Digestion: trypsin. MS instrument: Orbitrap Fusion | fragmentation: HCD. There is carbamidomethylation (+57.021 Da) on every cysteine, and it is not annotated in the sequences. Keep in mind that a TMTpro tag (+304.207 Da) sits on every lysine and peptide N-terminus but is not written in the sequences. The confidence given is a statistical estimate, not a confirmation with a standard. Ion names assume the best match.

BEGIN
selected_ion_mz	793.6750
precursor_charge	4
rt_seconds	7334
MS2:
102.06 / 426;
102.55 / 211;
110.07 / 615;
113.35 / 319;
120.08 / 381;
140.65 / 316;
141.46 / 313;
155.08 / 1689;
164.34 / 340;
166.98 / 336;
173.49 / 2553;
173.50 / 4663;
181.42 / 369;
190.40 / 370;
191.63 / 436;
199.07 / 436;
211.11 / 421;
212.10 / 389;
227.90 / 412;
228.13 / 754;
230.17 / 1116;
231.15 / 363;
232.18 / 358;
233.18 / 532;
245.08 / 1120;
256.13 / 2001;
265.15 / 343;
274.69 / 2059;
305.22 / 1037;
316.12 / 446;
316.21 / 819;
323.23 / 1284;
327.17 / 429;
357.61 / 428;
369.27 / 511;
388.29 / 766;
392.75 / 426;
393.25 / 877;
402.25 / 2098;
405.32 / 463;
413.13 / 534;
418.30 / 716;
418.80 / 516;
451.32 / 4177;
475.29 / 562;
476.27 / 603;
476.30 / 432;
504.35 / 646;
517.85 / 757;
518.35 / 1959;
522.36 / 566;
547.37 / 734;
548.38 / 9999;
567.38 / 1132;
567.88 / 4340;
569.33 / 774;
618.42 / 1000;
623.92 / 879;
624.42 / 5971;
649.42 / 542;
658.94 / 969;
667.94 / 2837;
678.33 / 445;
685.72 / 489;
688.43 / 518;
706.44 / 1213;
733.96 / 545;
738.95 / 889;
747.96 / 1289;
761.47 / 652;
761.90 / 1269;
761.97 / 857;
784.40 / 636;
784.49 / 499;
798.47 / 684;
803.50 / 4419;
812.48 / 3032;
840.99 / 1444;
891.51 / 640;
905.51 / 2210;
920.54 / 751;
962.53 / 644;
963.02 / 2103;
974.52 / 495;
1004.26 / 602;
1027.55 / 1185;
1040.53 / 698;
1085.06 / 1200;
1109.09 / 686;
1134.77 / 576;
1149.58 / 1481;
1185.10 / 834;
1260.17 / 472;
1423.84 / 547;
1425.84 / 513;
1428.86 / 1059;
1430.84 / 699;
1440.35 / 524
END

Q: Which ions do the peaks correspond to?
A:
  451.32 y1
  548.38 y2
  274.69 y2 2+
  649.42 y3
  706.44 y4
  803.50 y5
  402.25 y5 2+
  369.27 b1 2+
  418.80 b2 2+
  518.35 b4 2+
  567.88 b5 2+
  624.42 b6 2+
  667.94 b7 2+
  747.96 b8 2+
  812.48 b9 2+
  840.99 b10 2+
  905.51 b11 2+
  963.02 b12 2+
  1027.55 b13 2+
  1085.06 b14 2+
  1149.58 b15 2+
  1185.10 b16 2+
  316.21 y3-H2O 2+
  688.43 y4-H2O
  393.25 y5-H2O 2+
  658.94 b7-H2O 2+
  738.95 b8-H2O 2+
  155.08 internal PG
  228.13 internal QV
  245.08 internal ED
  256.13 internal PGT
  316.12 internal EGE
  327.17 internal APGT
  102.06 immonium E
  305.22 whole tag

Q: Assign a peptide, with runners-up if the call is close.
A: KVAQVLSCEGEDEDEAPGTPK
Probability: 99%
Alternatives: -

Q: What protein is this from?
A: DNA ligase 1 (Lig1, P37913), residues 59 to 79.

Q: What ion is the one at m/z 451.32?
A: The signal at m/z 451.32 is annotated y1: the last residue (K), charge 1+.